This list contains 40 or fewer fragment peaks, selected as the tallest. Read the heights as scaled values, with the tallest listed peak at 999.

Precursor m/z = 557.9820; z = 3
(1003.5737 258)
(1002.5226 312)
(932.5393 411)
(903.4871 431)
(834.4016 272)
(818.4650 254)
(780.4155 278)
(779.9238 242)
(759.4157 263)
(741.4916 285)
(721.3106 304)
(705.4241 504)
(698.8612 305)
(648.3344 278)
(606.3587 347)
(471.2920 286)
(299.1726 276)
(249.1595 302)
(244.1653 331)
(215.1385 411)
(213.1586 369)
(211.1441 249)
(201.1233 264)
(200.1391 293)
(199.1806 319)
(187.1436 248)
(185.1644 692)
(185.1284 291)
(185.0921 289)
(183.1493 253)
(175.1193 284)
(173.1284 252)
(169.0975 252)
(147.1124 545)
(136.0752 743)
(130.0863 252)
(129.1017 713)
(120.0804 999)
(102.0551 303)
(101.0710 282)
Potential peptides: {"IENNIDIPSLAPLIK with a sodium ion in place of a proton (+21.982 Da) (unlocalised)": "less likely", "IENNIDLPSLAPLIK + a sodium ion in place of a proton (+21.982 Da) (site open)": "less likely"}
I/L variants: identical fragment masses.
Peak assignments (best match): 147.1124 (y1); 187.1436 (y3++); 741.4916 (y7); 779.9238 (y14++); 721.3106 (b6); 834.4016 (b7); 129.1017 (y1-H2O); 130.0863 (y1-NH3); 215.1385 (a2); 102.0551 (Imm-E)

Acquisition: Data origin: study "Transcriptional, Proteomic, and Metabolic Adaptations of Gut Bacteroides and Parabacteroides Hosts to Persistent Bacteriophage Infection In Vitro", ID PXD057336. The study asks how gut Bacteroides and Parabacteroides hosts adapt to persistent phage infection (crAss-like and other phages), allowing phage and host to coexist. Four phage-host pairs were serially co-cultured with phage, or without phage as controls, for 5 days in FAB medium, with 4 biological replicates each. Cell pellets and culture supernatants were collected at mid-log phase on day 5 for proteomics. Peptides were produced with trypsin as the protease. Acquired on Orbitrap Exploris 480 with HCD.